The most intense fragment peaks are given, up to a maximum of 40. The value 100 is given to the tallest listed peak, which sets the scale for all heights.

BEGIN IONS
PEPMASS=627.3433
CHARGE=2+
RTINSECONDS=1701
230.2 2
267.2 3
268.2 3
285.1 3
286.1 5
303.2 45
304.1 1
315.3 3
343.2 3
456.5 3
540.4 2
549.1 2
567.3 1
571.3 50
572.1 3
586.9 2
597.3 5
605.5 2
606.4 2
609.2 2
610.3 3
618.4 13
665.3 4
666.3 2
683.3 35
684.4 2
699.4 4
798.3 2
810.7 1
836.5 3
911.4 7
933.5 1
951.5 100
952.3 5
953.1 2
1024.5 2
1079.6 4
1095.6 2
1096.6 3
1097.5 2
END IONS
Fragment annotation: 285.1 = y2-H2O+, 286.1 = y2-NH3+, 303.2 = y2+, 315.3 = a1+, 343.2 = b1+, 571.3 = b3+, 618.4 = precursor-H2O++, 665.3 = y5-H2O+, 683.3 = y5+, 684.4 = y5+ iso1, 699.4 = b4+, 836.5 = b5+, 911.4 = y7+, 933.5 = b6-H2O+, 951.5 = b6+, 952.3 = b6+ iso1, 1079.6 = b7+
Leading candidate: (tmt)-LLDQHDQR
ID confidence: firm
Mods: a TMT 6/10/11-plex tag on the N-terminus
Monoisotopic mass: 1252.6727 Da
Measured neutral mass: 1252.672 Da

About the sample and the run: The sample was prepared from Homo sapiens. Experimental condition: fraction: 18. Cleaved with trypsin. The instrument was Orbitrap Fusion Lumos, and the fragmentation method was CID. Fragment masses are of low resolution, good to about 0.5 m/z.